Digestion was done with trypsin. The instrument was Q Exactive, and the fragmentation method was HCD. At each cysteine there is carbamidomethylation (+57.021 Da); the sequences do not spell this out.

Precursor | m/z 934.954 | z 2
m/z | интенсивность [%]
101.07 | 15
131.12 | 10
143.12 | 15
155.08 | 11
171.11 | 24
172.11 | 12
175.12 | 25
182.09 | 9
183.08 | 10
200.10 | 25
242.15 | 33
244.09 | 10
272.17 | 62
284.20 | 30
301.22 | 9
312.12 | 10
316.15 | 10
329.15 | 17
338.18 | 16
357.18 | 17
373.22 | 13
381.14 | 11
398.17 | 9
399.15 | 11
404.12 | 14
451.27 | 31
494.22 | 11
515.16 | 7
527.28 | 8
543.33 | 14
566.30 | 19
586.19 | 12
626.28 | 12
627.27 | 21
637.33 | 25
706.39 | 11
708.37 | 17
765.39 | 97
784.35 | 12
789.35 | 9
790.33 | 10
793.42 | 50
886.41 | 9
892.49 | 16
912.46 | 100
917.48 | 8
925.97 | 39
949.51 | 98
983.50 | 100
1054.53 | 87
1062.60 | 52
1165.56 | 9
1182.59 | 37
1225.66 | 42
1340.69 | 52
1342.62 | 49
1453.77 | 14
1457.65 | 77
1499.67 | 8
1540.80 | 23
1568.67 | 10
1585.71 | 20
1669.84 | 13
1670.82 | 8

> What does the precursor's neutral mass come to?
In daltons, 1867.893, from (m/z − 1.00728) × 2.

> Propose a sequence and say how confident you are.
GLLQDCQAAFGAADLYR - very high, 99%

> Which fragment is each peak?
175.12  y1
338.18  y2
451.27  y3
566.30  y4
637.33  y5
708.37  y6
765.39  y7
912.46  y8
983.50  y9
1054.53  y10
1182.59  y11
1342.62  y12
1457.65  y13
1585.71  y14
171.11  b2
284.20  b3
527.28  b5
886.41  b8
1165.56  y11-NH3
1568.67  y14-NH3
784.35  y14-H2O^2
143.12  a2
242.15  internal LQ
244.09  internal QD
357.18  internal LQD
404.12  internal QDC
101.07  Imm-Q
Probably mixed in: QAESLDYLGVSYGLTPR [z=2] - b2 200.10, y2 272.17, b3 329.15, y3 373.22, y5 543.33, y6 706.39, y7 793.42, y8 892.49, y9 949.51, y10 1062.60, y11 1225.66, y12 1340.69, y13 1453.77, y14 1540.80, y15 1669.84